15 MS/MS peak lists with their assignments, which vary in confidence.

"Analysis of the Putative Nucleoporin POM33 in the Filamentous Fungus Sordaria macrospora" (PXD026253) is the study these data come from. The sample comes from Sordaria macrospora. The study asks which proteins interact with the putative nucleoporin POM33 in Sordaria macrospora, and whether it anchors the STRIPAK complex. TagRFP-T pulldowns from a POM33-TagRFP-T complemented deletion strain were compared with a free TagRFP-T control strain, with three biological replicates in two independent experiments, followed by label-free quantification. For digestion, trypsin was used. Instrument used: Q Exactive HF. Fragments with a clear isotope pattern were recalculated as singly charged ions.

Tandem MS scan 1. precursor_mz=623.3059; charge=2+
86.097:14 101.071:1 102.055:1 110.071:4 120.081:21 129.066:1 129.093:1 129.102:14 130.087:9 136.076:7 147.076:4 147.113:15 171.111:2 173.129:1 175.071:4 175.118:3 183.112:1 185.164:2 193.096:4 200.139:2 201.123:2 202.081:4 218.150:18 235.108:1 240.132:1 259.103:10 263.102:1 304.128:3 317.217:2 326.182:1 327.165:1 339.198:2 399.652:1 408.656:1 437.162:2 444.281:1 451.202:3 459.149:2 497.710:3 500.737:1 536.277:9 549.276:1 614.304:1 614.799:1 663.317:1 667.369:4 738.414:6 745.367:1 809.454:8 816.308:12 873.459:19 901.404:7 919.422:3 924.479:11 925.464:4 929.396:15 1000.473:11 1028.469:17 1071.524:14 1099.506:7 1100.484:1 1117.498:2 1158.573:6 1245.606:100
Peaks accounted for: -
Candidates, best first: unassigned

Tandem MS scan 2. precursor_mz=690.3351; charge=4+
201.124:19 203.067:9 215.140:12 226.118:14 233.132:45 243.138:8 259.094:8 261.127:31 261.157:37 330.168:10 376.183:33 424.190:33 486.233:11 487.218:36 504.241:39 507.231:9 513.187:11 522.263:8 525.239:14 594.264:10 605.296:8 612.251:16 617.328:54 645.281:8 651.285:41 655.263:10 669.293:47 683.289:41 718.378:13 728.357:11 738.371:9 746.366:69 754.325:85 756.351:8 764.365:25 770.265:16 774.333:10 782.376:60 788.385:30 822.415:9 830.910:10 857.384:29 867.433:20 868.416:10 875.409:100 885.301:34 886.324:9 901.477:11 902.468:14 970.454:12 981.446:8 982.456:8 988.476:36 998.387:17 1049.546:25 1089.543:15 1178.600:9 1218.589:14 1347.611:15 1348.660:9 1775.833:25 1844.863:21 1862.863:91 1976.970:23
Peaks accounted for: int(IS) 201.124, int(SD) 203.067, int(TL) 215.140, a2 233.132, int(EE) 259.094, b2 261.127, y2 261.157, y3 376.183, b3 424.190, y4-18 486.233, y4-17 487.218, y4 504.241, b4-18 507.231, b4 525.239, b5-18 594.264, b6-64 605.296, y5 617.328, b6-18 651.285, b6 669.293, b7-64 718.378, y6-18 728.357, y12^2 738.371, y6 746.366, b7-18 764.365, b7 782.376, y14^2 830.910, y7 875.409, y9 1089.543, y10 1218.589, y15 1775.833, y16-18 1844.863, y16 1862.863
Candidates, best first:
  M[+15.9949]IYTSGIISDANKEETLEELQDNK via the M+1 peak	0.99
Mods: oxidation on M1 | Explained intensity: 63% | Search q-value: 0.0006 | Protein match: sphingolipid C(9)-methyltransferase (SMACR_02133, A0A8S8ZW78) | Protein positions: 226-249

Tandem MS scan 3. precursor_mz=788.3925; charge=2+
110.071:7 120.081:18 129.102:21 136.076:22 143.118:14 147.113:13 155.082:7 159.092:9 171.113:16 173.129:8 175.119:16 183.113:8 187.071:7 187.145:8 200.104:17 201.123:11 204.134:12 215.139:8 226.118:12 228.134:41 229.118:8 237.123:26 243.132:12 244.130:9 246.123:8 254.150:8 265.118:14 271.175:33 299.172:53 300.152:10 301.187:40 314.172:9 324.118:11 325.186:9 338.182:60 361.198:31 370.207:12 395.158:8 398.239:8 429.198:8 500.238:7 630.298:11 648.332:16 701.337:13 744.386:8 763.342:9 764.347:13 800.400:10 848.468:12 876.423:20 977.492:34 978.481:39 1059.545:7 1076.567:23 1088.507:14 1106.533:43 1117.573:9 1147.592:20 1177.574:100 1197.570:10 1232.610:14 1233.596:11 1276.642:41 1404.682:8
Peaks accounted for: y1-18 129.102, y1 147.113, b2 187.071, b3 300.152, b4 429.198, b5 500.238, y5 648.332, y7 848.468, y8 977.492, y9-17 1059.545, y9 1076.567, b10 1088.507, y10 1147.592, y11 1276.642
Candidates, best first:
  ADLEAVETVC[+57.0215]LEVK	0.90
Mods: carbamidomethylation on C10 | Precursor error: -10.0 ppm | Explained intensity: 20% | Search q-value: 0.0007 | Protein match: Transport protein USO1 (SMACR_09359, A0A8S8ZFR5) | Protein positions: 1388-1401

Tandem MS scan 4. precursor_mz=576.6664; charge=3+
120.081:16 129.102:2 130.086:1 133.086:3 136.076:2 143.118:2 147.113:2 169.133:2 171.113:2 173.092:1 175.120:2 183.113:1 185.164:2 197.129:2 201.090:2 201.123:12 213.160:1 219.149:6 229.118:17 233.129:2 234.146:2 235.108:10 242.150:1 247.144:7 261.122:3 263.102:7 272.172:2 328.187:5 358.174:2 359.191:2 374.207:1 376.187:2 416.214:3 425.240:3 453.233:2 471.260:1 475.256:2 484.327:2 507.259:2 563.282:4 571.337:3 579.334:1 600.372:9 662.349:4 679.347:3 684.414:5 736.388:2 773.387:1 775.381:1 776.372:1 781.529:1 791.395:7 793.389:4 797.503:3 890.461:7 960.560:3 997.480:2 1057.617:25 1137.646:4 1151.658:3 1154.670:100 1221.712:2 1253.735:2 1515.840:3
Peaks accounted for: immonium F 120.081, immonium Y 136.076, int(VP-28) 169.133, y1 175.120, int(VP) 197.129, a2 201.123, int(VF-28) 219.149, b2 229.118, int(PY-28) 233.129, int(VF) 247.144, int(PY) 261.122, y2 272.172, b3 328.187, int(PPY) 358.174, int(PYL) 374.207, int(EVF) 376.187, int(PPYL) 471.260, b4 475.256, y5 571.337, y6 684.414, y7 797.503, y8 960.560, y9 1057.617, y10-17 1137.646, y10 1154.670, y11 1253.735
Candidates, best first:
  VEVFVPPYLLNGKPR	0.99
Mods: none | Precursor error: +0.2 ppm | Explained intensity: 68% | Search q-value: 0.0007 | Protein match: WSC domain-containing protein (SMACR_04850, A0A8S8ZXU5) | Protein positions: 764-778

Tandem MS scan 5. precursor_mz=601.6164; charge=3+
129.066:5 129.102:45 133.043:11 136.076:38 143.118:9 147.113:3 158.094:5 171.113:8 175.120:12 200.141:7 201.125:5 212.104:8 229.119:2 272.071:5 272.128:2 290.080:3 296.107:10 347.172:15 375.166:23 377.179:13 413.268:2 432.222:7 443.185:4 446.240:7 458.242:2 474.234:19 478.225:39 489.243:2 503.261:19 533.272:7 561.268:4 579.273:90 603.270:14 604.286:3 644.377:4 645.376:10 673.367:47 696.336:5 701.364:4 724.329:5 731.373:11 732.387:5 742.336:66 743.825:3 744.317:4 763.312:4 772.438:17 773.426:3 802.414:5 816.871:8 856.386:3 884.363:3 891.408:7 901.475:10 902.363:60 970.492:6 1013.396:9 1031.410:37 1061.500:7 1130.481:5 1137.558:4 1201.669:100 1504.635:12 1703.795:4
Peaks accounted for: immonium C(cam) 133.043, immonium Y 136.076, a2 143.118, y1-17 158.094, b2 171.113, y1 175.120, int(AK) 200.141, int(VE-28) 201.125, int(PGG) 212.104, int(VE) 229.119, int(EC[+57.0215]-18) 272.071, int(EC[+57.0215]) 290.080, int(PGGY) 375.166, y3 377.179, int(PGGYV) 474.234, y4 478.225, y5-18 561.268, y5 579.273, a7 645.376, b7 673.367, y6-18 724.329, y6 742.336, y13-18^2 743.825, y13-17^2 744.317, b8 772.438, y14^2 816.871, y7-18 884.363, b9 901.475, y7 902.363, y8-18 1013.396, y8 1031.410, b10 1061.500, y9 1130.481, y13 1504.635
Candidates, best first:
  VAKPGGYVEC[+57.0215]YTTSS[+27.9949]R	0.45
  VAKPGGYVEC[+57.0215]YTTS[+27.9949]SR	0.45

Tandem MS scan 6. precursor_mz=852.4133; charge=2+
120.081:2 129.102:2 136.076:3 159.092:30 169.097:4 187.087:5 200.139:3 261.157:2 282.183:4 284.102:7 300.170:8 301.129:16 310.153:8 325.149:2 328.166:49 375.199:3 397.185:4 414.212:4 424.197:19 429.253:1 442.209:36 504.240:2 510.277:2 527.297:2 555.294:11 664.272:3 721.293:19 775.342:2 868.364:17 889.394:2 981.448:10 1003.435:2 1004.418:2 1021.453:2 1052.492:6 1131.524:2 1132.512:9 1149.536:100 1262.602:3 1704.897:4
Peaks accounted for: immonium F 120.081, y1-18 129.102, immonium W 159.092, int(PA) 169.097, y2 261.157, int(LPA) 282.183, a2 300.170, int(WN) 301.129, b2-18 310.153, b2 328.166, y3 375.199, a3 414.212, b3-18 424.197, int(PALF) 429.253, b3 442.209, y4 504.240, a4 527.297, b4 555.294, y5 664.272, y6 721.293, y7 868.364, y8 981.448, y9 1052.492, y10-18 1131.524, y10-17 1132.512, y10 1149.536
Candidates, best first:
  [+27.9949]-LWNLPALFGC[+57.0215]ENNK	0.80
  other	0.20

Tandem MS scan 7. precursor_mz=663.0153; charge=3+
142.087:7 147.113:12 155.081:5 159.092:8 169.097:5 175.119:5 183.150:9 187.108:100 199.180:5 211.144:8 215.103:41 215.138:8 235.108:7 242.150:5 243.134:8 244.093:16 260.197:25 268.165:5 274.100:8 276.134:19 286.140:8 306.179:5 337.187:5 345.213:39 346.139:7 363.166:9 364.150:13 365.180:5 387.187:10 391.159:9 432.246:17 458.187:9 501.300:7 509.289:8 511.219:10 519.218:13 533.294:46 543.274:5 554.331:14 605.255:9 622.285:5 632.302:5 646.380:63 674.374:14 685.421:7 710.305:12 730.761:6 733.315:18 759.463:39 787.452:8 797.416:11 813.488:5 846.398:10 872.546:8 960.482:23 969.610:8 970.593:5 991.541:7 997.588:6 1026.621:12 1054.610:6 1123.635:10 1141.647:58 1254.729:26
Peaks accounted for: y1 147.113, int(GP) 155.081, int(PL-28) 183.150, a2 187.108, int(PL) 211.144, b2 215.103, int(IT) 215.138, int(QI) 242.150, int(AGD) 244.093, y2 260.197, int(GPL) 268.165, int(FQ) 276.134, b3 286.140, int(ITGD) 387.187, int(DFQ) 391.159, y4 432.246, b5 458.187, y5 533.294, b6 605.255, y6 646.380, b7 733.315, y7 759.463, b8 846.398, y8 872.546, y10 1026.621, y11-18 1123.635, y11 1141.647, y12 1254.729
Candidates, best first:
  DVAGDFQIS[+27.9949]GPLIITGDLK	0.85
  other	0.15
Mods: formylation on S9 | Precursor error: -3.5 ppm | Explained intensity: 65% | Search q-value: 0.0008 | Protein match: Uncharacterized protein (SMACR_05542, A0A8S9A1P9) | Protein positions: 58-76

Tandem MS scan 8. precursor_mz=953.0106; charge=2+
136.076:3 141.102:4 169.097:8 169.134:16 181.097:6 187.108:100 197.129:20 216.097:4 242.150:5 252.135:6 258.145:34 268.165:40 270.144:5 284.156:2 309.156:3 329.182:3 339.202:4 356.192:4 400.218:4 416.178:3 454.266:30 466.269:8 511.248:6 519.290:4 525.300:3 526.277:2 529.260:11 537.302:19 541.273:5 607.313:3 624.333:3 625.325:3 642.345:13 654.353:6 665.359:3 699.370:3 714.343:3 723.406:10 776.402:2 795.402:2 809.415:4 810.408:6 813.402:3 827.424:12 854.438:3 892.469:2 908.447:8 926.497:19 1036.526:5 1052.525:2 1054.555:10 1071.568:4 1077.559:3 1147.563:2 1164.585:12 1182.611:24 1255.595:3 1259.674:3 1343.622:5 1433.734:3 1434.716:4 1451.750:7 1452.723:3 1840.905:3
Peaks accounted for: y2-18 169.097, int(PV-28) 169.134, y2 187.108, int(PV) 197.129, int(SQ) 216.097, int(PTA-18) 252.135, y3 258.145, int(APV) 268.165, int(PTA) 270.144, b3 329.182, y4-18 339.202, int(QVQ) 356.192, b4 400.218, int(SQAE) 416.178, y5 454.266, int(PTAPV) 466.269, b5-18 511.248, y6 525.300, b5 529.260, int(PTAPVA) 537.302, b6-18 624.333, b6-17 625.325, b6 642.345, b7 699.370, y8 723.406, b8-18 809.415, b8 827.424, b9 926.497, b10 1054.555, b11 1182.611, b14-18 1433.734, b14-17 1434.716, b14 1451.750
Candidates, best first:
  LSQAELGQVQQPTAPVAPA	0.99
Mods: none | Precursor error: +3.3 ppm | Explained intensity: 79% | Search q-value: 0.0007 | Protein match: MARVEL domain-containing protein (SMACR_03005, A0A8S8ZMC2) | Protein positions: 168-186 | Peptide ends: one end was not made by the enzyme

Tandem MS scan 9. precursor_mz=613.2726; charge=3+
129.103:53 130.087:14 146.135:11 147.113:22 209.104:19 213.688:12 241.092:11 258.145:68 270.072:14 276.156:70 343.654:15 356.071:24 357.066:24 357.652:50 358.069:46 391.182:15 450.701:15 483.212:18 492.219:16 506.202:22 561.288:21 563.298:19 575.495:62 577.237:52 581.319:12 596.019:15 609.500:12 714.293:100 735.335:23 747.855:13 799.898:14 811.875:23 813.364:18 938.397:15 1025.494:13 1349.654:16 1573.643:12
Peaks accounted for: y1-18 129.103, y1-17 130.087, y1 147.113, int(HA) 209.104, y2-18 258.145, b3 270.072, y2 276.156, b7^2 357.652, y3 391.182, b9^2 450.701, b10-18^2 492.219, b5 506.202, y5 561.288, b6 577.237, b7 714.293, y13^2 735.335, b8 813.364
Candidates, best first:
  GN[-17.0265]DVHAHVSTM[+15.9949]EGIDEK	0.70
  other	0.30

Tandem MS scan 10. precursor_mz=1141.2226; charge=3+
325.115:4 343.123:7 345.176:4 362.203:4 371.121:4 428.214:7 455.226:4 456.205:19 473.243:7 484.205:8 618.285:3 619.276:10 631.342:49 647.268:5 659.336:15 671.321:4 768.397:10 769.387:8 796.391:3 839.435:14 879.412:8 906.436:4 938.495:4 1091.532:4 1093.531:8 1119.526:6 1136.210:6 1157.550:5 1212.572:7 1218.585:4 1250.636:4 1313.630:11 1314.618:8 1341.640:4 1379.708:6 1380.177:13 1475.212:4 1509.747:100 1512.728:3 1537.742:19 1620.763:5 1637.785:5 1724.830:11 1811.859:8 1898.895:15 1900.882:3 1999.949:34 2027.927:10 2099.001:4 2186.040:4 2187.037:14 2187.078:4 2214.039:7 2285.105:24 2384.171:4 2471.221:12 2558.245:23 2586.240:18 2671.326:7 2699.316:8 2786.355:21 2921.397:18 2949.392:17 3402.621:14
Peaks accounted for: b4-17 343.123, y3-17 345.176, y3 362.203, b5-18 455.226, b5-17 456.205, b5 473.243, b6-18 618.285, b6-17 619.276, y6 631.342, y7 768.397, y8 839.435, y17^2 906.436, y9 938.495, y21^2 1093.531, b11-18 1119.526, y11 1212.572, b12-18 1218.585, y12 1313.630, y28^2 1475.212, y14 1509.747, y15-17 1620.763, y15 1637.785, y16 1724.830, y17 1811.859, y18 1898.895, y19 1999.949, y20 2099.001, y21 2186.040, y22 2285.105, y23 2384.171, y24 2471.221, y25 2558.245, y26 2671.326, y27 2786.355, y28 2949.392
Candidates, best first:
  QSSGLYS[+27.9949]LSSVVSVTSSSQPVTC[+57.0215]NVAHPATNTK	0.45
  QSSGLYSLS[+27.9949]SVVSVTSSSQPVTC[+57.0215]NVAHPATNTK	0.30
  QSSGLYSLSS[+27.9949]VVSVTSSSQPVTC[+57.0215]NVAHPATNTK	0.10

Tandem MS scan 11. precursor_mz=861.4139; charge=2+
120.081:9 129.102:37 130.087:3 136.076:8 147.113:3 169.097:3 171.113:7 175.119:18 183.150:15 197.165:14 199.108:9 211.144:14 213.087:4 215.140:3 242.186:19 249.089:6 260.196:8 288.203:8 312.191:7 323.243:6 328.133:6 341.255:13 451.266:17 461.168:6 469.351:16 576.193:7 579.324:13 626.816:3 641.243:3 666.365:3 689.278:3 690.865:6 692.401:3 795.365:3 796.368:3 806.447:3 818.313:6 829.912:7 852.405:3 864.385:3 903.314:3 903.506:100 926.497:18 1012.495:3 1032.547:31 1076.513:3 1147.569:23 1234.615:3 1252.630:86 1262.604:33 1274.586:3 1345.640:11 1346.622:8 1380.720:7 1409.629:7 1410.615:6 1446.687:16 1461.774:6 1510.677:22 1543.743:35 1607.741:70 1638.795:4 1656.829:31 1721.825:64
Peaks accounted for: immonium Y 136.076, int(PT-28) 171.113, y1 175.119, a2 183.150, int(PT) 199.108, b2 211.144, int(TM[+15.9949]) 249.089, y2 288.203, b3 312.191, y3 451.266, int(PTM[+15.9949]D) 461.168, int(PTM[+15.9949]DD) 576.193, y4 579.324, b6 689.278, y5 692.401, y13-18^2 795.365, y6 806.447, b7 818.313, parent-17^2 852.405, y7 903.506, y8 1032.547, y9 1147.569, y10 1262.604, y11-64 1345.640, y11 1409.629, y12-64 1446.687, y12 1510.677, y13-64 1543.743, y13 1607.741
Candidates, best first:
  LPTM[+15.9949]DDEPNLQYIR via the M+1 peak	0.99
Mods: oxidation on M4 | Explained intensity: 55% | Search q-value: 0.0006 | Protein match: Cytochrome P450 (SMACR_00598, A0A8S8ZMZ3) | Protein positions: 315-328

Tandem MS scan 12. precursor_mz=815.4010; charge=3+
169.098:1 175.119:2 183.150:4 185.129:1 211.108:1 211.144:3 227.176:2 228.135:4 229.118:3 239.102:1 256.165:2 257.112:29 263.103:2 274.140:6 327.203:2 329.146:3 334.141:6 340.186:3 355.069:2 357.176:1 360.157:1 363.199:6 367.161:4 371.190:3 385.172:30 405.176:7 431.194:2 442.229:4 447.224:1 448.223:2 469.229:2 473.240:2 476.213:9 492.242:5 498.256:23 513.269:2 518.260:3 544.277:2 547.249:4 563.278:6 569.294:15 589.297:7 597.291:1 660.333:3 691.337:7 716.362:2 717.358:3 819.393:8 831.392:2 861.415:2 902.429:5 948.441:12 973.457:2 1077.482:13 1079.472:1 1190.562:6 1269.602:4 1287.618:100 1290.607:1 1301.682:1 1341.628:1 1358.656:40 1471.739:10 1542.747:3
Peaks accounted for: int(AP) 169.098, y1 175.119, int(PL-28) 183.150, int(IA) 185.129, int(PL) 211.144, int(VQ) 228.135, a2 229.118, b2-18 239.102, int(AAI) 256.165, b2 257.112, int(FD) 263.103, int(AAIA) 327.203, int(QAE) 329.146, int(AFD) 334.141, int(PLE) 340.186, a3 357.176, y3 363.199, b3-18 367.161, int(DAAI) 371.190, b3 385.172, int(AFDA) 405.176, int(IAFD) 447.224, int(PLEE) 469.229, y4 492.242, b4 498.256, y5 563.278, b5 569.294, int(PLEEQ) 597.291, y6 691.337, b6 716.362, y7 819.393, b7 831.392, b8 902.429, y8 948.441, b9 973.457, y9 1077.482, y10 1190.562, y11-18 1269.602, y11 1287.618, y12-17 1341.628, y12 1358.656, y13 1471.739
Candidates, best first:
  [+27.9949]-EVQIAFDAAIAPLEEQQAESTR	0.90
Mods: formylation on the N-terminus | Precursor error: -2.3 ppm | Explained intensity: 86% | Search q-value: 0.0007 | Protein match: GB1/RHD3-type G domain-containing protein (SEY1, A0A8S8ZF01) | Protein positions: 334-355

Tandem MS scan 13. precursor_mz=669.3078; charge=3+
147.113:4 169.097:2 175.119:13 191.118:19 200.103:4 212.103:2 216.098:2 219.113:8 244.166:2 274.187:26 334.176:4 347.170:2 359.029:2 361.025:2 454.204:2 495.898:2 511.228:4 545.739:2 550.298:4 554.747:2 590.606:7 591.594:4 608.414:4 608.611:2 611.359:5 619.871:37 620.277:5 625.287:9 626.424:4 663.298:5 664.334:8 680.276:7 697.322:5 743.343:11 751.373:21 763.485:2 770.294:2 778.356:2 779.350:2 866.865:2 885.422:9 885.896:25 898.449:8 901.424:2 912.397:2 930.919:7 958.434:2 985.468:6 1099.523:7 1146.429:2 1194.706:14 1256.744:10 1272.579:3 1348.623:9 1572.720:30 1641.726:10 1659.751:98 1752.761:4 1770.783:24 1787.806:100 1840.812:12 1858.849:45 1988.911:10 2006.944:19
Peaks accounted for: -
Candidates, best first: no reliable match

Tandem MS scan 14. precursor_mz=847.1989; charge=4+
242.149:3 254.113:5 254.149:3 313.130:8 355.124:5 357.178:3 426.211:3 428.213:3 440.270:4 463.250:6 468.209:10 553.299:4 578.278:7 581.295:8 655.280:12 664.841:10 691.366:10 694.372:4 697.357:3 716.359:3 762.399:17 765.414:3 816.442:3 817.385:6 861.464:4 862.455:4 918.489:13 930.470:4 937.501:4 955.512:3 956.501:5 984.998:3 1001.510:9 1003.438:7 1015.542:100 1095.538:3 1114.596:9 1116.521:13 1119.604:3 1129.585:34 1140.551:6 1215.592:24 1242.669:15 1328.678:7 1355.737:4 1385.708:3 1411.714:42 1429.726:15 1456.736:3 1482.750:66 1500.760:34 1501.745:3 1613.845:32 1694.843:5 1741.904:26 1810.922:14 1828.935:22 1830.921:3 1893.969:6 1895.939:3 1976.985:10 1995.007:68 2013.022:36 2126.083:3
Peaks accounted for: int(LQ) 242.149, int(PGV) 254.149, b2 313.130, b3 426.211, y4 463.250, int(PGVALD) 553.299, y5 578.278, b5 655.280, b11^2 664.841, y6 691.366, y7 762.399, y8 861.464, b15-18^2 862.455, y9 918.489, b8 1003.438, y10 1015.542, b9 1116.521, y11 1129.585, b10 1215.592, y12 1242.669, b11 1328.678, b12-18 1411.714, b12 1429.726, b13-18 1482.750, b13 1500.760, b14 1613.845, b15 1741.904, b16-18 1810.922, b16 1828.935, b18-18 2013.022
Candidates, best first:
  [+27.9949]-HFINDPNHLVLTALQSTTLLNPGVALDTTNK	0.85
  other	0.15
Mods: formylation on the N-terminus | Precursor error: -0.4 ppm | Explained intensity: 73% | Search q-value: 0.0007 | Protein match: Dihydroxyacetone kinase (SMACR_02626, A0A8S9A4M4) | Protein positions: 5-35

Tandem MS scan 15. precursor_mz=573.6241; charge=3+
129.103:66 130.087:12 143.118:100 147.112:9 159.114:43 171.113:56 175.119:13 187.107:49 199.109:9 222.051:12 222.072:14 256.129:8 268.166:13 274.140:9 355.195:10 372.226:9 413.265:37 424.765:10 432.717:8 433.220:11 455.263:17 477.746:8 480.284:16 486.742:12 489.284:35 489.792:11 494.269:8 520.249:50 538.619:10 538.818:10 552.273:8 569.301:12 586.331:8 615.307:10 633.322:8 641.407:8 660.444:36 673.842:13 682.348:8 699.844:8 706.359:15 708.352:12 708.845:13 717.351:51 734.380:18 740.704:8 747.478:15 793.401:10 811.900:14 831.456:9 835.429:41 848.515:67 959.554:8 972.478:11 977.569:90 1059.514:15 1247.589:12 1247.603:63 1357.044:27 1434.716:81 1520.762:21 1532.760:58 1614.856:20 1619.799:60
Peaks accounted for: a2 159.114, y1 175.119, b2 187.107, int(SVS-18) 256.129, b3-18 268.166, int(SVS) 274.140, b4-18 355.195, y5 433.220, y10-18^2 477.746, y10^2 486.742, y6 520.249, y13-18^2 615.307, y7 633.322, y14^2 673.842, y15-18^2 708.352, y15-17^2 708.845, y15^2 717.351, y8 734.380, y9 835.429, y10 972.478, y11 1059.514, y13 1247.603, y16 1532.760, y17 1619.799
Candidates, best first:
  VSVSVSTSHTTISGGGSR	0.99
Mods: none | Precursor error: -5.2 ppm | Explained intensity: 39% | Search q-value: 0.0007 | Protein match: Keratin, type II cytoskeletal 1 (KRT1, P04264) | Protein positions: 501-518 | Peptide ends: one end was not made by the enzyme